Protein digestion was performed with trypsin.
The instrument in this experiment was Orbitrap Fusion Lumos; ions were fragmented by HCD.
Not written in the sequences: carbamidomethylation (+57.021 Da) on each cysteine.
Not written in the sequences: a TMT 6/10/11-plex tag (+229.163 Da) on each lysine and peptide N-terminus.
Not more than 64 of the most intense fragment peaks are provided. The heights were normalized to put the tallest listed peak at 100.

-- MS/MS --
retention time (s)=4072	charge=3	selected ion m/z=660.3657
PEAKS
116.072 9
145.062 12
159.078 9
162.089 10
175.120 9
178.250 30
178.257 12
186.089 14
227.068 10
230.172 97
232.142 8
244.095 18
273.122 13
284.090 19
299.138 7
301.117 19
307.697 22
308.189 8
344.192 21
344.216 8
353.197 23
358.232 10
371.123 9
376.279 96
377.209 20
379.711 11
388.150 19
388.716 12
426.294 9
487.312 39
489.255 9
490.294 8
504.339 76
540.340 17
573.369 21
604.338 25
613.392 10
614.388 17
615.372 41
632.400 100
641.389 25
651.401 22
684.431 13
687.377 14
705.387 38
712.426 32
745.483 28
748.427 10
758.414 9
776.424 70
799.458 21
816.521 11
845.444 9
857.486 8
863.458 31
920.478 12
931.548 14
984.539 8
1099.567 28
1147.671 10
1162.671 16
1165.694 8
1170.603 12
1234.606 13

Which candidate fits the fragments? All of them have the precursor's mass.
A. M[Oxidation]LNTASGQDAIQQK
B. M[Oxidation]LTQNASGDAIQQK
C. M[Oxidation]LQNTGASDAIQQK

A
b and y ions matched: 14 for A, 9 for B and 9 for C.

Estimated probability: 0.99
Peak annotations: y1 (376.28) | y2 (504.34) | y3 (632.40) | y4 (745.48) | y5 (816.52) | y6 (931.55) | b1 (377.21) | b2 (490.29) | b3 (604.34) | b4 (705.39) | b5 (776.42) | b6 (863.46) | b7 (920.48) | b10 (1234.61) | y2-NH3 (487.31) | y3-H2O (614.39) | y3-NH3 (615.37) | y3-NH3^2+ (308.19) | b2-CH4SO (426.29) | b3-CH4SO (540.34) | b4-CH4SO (641.39) | b4-H2O (687.38) | b5-CH4SO (712.43) | b5-H2O (758.41) | b6-CH4SO (799.46) | b6-H2O (845.44) | b8-CH4SO (984.54) | b9-CH4SO (1099.57) | b10-CH4SO (1170.60) | a5 (748.43) | internal SG (145.06) | internal AS (159.08) | internal GQ (186.09) | internal QD (244.10) | internal SGQ (273.12) | internal GQD (301.12) | internal SGQD (388.15) | cleaved tag (230.17)